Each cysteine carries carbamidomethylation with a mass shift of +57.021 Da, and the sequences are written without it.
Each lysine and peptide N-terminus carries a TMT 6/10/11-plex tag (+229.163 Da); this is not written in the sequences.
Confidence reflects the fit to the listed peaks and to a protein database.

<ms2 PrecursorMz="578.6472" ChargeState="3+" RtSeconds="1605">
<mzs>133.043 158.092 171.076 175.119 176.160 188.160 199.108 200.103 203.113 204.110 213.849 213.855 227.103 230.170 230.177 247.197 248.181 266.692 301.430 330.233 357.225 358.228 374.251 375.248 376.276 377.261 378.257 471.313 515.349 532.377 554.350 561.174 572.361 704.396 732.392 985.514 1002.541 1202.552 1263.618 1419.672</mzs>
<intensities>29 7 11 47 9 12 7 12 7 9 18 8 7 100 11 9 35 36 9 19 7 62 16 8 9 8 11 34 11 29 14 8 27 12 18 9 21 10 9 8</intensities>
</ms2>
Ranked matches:
1) QLTCPEEDKR | confident, 99%
PTMs: only the fixed ones
Molecular formula: C67[13C]8H126N18[15N]2O24S
Precursor mass error: +0.8 ppm
Explained intensity: 69%
Bond coverage: 6 of 9
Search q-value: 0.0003
Protein's organism: Mus musculus
Order taken from the database: P5-D8
Fragment matches: 175.119 -> y1, 532.377 -> y2, 266.692 -> y2++, 1002.541 -> y6, 1263.618 -> y8, 358.228 -> b1, 471.313 -> b2, 572.361 -> b3, 732.392 -> b4, 1202.552 -> b8, 158.092 -> y1-NH3, 515.349 -> y2-NH3, 985.514 -> y6-NH3, 554.350 -> b3-H2O, 330.233 -> a1, 704.396 -> a4, 199.108 -> int(PE-CO), 227.103 -> int(PE), 133.043 -> immonium C(cam), 230.170 -> intact tag

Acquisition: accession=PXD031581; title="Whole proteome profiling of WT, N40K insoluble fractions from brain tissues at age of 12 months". Sample: Mus musculus. Recorded for this sample: run type: fraction series; material: hippocampus; time: 12 months of age; extract: RIPA-insoluble fraction (8 M urea, 2% SDS); tmt mix: wild type and N40K transgenic; fraction: 34. Enzymatic digestion was performed using trypsin. Setup: Q Exactive HF, HCD.